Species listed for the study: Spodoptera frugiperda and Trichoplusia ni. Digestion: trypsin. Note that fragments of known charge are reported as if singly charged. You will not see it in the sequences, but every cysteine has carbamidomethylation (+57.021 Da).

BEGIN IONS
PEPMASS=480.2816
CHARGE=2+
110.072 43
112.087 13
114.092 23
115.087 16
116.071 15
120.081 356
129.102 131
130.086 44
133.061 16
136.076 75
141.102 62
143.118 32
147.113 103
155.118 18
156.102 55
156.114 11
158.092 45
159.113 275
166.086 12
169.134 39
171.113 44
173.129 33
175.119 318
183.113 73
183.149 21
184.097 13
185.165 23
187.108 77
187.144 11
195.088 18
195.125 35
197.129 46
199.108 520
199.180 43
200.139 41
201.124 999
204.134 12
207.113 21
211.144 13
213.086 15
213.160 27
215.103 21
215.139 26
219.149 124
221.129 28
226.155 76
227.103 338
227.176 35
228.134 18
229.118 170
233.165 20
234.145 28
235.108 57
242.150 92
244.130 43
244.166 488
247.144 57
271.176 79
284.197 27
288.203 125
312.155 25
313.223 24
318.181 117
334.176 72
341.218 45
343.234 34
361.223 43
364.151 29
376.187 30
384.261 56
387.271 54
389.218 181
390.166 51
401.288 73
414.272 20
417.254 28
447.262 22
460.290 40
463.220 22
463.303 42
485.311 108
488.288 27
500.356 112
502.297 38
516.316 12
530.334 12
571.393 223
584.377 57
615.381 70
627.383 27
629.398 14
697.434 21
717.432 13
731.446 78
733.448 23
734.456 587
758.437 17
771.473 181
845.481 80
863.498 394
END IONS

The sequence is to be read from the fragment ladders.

With m/z 480.2816 and charge 2+, the precursor has a neutral mass of 958.549 Da.

y ladder (C-terminus first), start = water + proton (19.018):
y1 147.113: +128.095 = K
y2 244.166: +97.053 = P
y3 343.234: +99.068 = V
y4 414.272: +71.038 = A
y5 485.311: +71.039 = A
y6 584.377: +99.066 = V
y7 731.446: +147.069 = F
The gap from the last y ion to the whole peptide (MH+) is 228.11, which corresponds to a gap that may be D + L/I, or E + V, or M + P (this step gives no order)

We read the b series from the N-terminus, starting from a proton (1.007):
b2 229.118: +228.111 = a gap that may be D + L/I, or E + V, or M + P (this step gives no order)
b3 376.187: +147.069 = F

Putting the steps together: [gap 228.111]FVAAVPK. This is not a full sequence.

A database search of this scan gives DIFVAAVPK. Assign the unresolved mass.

- DI: calculated 228.111, observed 228.111
The whole peptide comes to 958.549 Da, against 958.549 measured.

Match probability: 99%
Interpreted peaks: 120.081 [immonium F]; 129.102 [y1-18]; 130.086 [y1-17]; 147.113 [y1]; 201.124 [a2]; 226.155 [y2-18]; 229.118 [b2]; 242.150 [internal VAA]; 244.166 [y2]; 318.181 [internal FVA]; 341.218 [internal VAAV]; 343.234 [y3]; 376.187 [b3]; 389.218 [internal FVAA]; 414.272 [y4]; 485.311 [y5]; 584.377 [y6]; 731.446 [y7]